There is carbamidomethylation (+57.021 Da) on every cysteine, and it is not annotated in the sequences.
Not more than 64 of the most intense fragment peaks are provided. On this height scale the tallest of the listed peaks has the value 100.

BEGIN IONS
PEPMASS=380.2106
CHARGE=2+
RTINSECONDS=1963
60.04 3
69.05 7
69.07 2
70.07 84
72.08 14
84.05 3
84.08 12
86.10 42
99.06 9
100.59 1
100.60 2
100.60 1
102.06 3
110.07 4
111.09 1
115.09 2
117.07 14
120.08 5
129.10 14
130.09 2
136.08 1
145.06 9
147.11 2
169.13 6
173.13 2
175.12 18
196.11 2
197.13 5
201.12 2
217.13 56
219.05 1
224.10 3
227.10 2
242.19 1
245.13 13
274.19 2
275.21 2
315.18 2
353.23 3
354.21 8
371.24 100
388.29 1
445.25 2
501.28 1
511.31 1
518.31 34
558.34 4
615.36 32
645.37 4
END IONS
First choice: GSPFPVR
Match confidence: 0.99
Formula: C35H54N10O9 | Theoretical neutral mass: 758.4075 Da | Bond coverage: 5 of 6 | Neutral mass: 758.407 Da | Order not fixed by the main ion series: G1-S2
Annotation: 371.24 y3+ | 70.07 imm P | 217.13 PF-CO internal | 518.31 y4+ | 615.36 y5+ | 175.12 y1+ | 72.08 imm V | 117.07 a2+ | 245.13 PF internal | 145.06 b2+ | 354.21 y3-NH3+ | 169.13 PV-CO internal | 120.08 imm F | 197.13 PV internal | 60.04 imm S | 224.10 b3-H2O+ | 353.23 y3-H2O+ | 274.19 y2+ | 501.28 y4-NH3+

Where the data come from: The sample under study is from Schistosoma mansoni. Sample details: material: esophageal fragment; time: adult, 45 days after mouse infection. The sample was digested using trypsin.